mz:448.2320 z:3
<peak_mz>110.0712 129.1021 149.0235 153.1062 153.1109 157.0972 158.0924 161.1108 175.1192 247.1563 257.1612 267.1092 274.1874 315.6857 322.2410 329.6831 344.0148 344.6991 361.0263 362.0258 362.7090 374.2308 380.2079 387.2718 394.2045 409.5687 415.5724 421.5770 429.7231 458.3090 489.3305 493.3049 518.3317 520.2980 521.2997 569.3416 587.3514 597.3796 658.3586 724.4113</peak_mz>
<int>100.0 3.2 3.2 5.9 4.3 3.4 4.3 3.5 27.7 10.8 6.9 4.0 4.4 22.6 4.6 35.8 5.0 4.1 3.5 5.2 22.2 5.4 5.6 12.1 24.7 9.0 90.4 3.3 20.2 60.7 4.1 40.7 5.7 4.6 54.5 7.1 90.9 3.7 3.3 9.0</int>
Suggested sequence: (itraq8)-S(ph)FHEALVR [0.99]
Formula: C50[13C]7H92N16[15N]O18P; Calculated monoisotopic mass: 1341.6749 Da; Intensity explained: 78%; Bond coverage: 6 of 7; Measured neutral mass: 1341.674 Da; Residues whose order the peaks leave open: S1-F2
Assigned peaks:
immonium H: 110.0712
y1-17: 158.0924
y1: 175.1192
y2-17: 257.1612
int HE: 267.1092
y2: 274.1874
b3-98^2: 329.6831
y6^2: 362.7090
y3: 387.2718
b4-98^2: 394.2045
precursor-98^3: 415.5724
b5-98^2: 429.7231
y4: 458.3090
b2-98: 521.2997
y5-18: 569.3416
y5: 587.3514
b3-98: 658.3586
y6: 724.4113

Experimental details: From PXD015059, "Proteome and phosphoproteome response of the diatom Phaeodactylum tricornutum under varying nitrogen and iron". The specimen is from Phaeodactylum tricornutum. Sample conditions: material: cells; fraction: fraction 2. Data were collected on LTQ Orbitrap Velos.